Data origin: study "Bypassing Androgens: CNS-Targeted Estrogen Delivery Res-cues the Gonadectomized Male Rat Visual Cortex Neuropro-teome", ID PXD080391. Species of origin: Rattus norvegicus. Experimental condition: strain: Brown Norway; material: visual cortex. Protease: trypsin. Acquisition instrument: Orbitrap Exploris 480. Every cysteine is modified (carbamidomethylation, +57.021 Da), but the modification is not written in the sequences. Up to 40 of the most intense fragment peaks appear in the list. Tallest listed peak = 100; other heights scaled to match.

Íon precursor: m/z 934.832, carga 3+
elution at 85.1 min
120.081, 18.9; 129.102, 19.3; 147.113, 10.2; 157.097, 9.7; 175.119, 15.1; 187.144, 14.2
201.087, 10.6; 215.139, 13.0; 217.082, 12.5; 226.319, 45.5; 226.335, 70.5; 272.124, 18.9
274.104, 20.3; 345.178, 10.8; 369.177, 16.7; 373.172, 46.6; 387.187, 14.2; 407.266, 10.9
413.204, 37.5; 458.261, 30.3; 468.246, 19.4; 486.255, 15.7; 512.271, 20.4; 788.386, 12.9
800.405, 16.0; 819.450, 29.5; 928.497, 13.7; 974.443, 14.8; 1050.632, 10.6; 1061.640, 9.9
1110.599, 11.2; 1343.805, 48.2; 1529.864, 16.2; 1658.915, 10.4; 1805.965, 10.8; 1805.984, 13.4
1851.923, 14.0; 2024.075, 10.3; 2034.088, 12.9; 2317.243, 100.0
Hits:
- VGDTIPSVEVFEGEPGKKVNLAELFK (99%)
Mods: none | Monoisotopic mass: 2801.4851 Da | Intensity explained: 67% | Cleavages seen: 13 of 25 | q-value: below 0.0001 | From protein: Peroxiredoxin-5, mitochondrial (Prdx5, Q9R063) | Protein positions: 57-82 | Residues whose order the peaks leave open: V1-G2, S7-V8, E9-V10, G13-E14, P15-K17, K18-E23, L24-F25
Ion assignments: y21 (2317.243) | y12 (1343.805) | b4 (373.172) | internal PSVE (413.204) | a5 (458.261) | internal PSVEV (512.271) | internal GDT (274.104) | b5-H2O (468.246) | a2 (129.102) | imm F (120.081) | b3 (272.124) | y14 (1529.864) | b5 (486.255) | internal GDTI (387.187) | internal TI-CO (187.144) | y16 (1805.984) | internal TI (215.139) | y18 (2034.088) | internal DT (217.082) | y20 2+ (1110.599) | y3 (407.266) | a4 (345.178) | internal AE (201.087) | y15 (1658.915) | y1 (147.113) | y9 (1061.640) | b2 (157.097)